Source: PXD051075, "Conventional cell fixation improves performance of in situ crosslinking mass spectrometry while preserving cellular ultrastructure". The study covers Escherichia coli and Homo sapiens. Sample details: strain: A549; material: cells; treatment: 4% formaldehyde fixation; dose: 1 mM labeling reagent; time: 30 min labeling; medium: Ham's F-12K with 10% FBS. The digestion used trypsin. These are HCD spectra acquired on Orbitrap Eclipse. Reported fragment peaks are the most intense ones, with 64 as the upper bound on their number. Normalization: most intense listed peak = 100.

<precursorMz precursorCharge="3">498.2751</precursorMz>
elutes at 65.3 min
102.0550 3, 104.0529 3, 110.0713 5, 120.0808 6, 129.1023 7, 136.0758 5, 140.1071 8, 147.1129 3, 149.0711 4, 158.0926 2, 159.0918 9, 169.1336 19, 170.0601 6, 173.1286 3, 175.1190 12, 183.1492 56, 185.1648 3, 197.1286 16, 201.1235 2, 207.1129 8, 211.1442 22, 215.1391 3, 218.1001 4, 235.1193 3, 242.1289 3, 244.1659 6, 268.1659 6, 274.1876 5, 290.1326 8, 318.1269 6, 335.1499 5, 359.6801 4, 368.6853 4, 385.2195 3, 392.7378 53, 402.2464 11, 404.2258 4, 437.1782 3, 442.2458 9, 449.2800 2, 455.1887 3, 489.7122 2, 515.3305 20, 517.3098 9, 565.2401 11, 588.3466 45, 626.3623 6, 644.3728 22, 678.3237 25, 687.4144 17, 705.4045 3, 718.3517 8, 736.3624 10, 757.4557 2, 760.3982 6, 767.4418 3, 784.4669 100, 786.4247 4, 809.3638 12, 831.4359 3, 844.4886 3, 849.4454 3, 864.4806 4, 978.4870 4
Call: K[+56.0262]PHTESLELQVR
Assignment confidence: 70%
Interpreted peaks: E immonium (102.06), H immonium (110.07), y(1)-17 (158.09), y(1) (175.12), y(2) (274.19), b(6)-18^2+ (359.68), b(6)^2+ (368.69), y(3)-17 (385.22), y(3) (402.25), y(4) (515.33), y(5)-18 (626.36), y(5) (644.37), b(6)-18 (718.35), b(6) (736.36), y(6) (757.46), b(7)-18 (831.44), y(7) (844.49), b(7) (849.45), b(8) (978.49)